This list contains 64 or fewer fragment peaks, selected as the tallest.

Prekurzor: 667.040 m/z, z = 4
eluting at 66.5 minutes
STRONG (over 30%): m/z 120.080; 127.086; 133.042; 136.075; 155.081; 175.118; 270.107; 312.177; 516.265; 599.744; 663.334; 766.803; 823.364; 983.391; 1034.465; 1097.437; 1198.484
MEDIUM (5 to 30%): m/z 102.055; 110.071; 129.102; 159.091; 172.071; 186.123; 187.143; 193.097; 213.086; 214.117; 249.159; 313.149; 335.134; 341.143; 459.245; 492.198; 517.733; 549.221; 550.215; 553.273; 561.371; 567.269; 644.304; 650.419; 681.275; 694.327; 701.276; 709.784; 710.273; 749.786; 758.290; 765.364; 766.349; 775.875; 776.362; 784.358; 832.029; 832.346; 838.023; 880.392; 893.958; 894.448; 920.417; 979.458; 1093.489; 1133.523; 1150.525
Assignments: 175.118 y1, 312.177 y2, 459.245 y3, 516.265 y4, 663.334 y5, 823.364 y6, 983.391 y7, 492.198 y7^2, 1097.437 y8, 549.221 y8^2, 1198.484 y9, 599.744 y9^2, 681.275 y10^2, 709.784 y11^2, 766.803 y12^2, 155.081 b2, 270.107 b3, 341.143 b4, 644.304 b6, 920.417 b8, 1034.465 b9, 517.733 b9^2, 1133.523 b10, 567.269 b10^2, 701.276 y11-NH3^2, 758.290 y12-NH3^2, 127.086 a2, 313.149 a4, 172.071 internal NG, 186.123 internal NV-CO, 213.086 internal PD, 214.117 internal NV, 335.134 internal NGY, 102.055 imm. E, 110.071 imm. H, 120.080 imm. F, 133.042 imm. C(cam), 136.075 imm. Y
Interpretation: GPDAFRFENVNGYTNC(cam)C(cam)FGFHR (99%)
Modifications: carbamidomethylation on C16 and carbamidomethylation on C17; Backbone bonds with an ion: 18 of 21; Protein: Asparagine synthetase [glutamine-hydrolyzing] (ASNS, P08243); Residues whose order the peaks leave open: G1-P2, F5-R6, F7-E8

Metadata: Species of origin: Homo sapiens. Digestion: trypsin. Peptide fragmentation: HCD.